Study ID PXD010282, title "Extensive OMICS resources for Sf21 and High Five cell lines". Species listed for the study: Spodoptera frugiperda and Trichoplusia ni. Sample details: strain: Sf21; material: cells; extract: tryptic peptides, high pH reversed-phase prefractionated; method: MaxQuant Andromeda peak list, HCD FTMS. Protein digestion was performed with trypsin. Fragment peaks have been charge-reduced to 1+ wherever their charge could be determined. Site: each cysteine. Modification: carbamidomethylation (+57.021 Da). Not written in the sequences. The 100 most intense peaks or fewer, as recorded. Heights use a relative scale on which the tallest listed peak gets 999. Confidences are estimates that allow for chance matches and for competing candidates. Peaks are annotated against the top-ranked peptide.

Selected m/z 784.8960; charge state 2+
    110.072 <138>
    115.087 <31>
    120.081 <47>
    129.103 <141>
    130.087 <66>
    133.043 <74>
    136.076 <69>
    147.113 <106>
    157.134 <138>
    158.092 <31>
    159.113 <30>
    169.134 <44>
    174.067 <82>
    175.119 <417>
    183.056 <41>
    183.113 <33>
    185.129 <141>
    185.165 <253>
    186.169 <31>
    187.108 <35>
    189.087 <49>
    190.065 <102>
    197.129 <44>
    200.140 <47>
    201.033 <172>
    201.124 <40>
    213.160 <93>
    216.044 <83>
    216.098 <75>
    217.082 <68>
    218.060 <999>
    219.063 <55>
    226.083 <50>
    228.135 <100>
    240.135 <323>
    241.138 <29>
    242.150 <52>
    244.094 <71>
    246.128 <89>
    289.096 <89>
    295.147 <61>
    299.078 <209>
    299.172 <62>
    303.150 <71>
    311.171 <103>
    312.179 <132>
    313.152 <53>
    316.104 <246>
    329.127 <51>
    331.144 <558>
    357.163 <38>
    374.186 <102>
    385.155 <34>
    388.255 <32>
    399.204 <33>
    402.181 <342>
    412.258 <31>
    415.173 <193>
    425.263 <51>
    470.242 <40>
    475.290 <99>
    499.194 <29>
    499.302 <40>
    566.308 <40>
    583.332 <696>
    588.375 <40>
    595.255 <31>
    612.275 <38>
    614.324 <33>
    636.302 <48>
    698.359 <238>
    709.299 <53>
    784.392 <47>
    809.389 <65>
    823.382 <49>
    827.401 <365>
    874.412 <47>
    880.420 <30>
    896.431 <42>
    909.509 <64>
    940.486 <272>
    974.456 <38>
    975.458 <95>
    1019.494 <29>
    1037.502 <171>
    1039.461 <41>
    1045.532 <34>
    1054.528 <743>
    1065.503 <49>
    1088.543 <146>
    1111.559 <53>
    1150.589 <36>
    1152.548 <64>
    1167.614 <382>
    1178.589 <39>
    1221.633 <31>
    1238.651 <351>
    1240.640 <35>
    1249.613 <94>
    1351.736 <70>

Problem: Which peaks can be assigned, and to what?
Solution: {"218.060": "b2", "1054.528": "y9", "583.332": "y5", "331.144": "b3", "175.119": "y1", "1167.614": "y10", "827.401": "y7", "1238.651": "y11", "402.181": "b4", "940.486": "y8", "698.359": "y6", "1037.502": "y9-NH3", "185.129": "int IA", "157.134": "int IA-CO", "110.072": "H immonium", "312.179": "y2", "374.186": "a4", "190.065": "a2", "228.135": "int IN", "133.043": "C(cam) immonium", "303.150": "a3", "1351.736": "y12", "809.389": "y7-H2O", "299.172": "int AIN", "219.063": "b2+i", "425.263": "y3", "200.140": "int IN-CO", "566.308": "y5-NH3", "1150.589": "y10-NH3", "158.092": "y1-NH3", "1221.633": "y11-NH3", "412.258": "int IAIN"}

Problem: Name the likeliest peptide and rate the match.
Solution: GCIAINLEDGTLHR
Conf.: 99%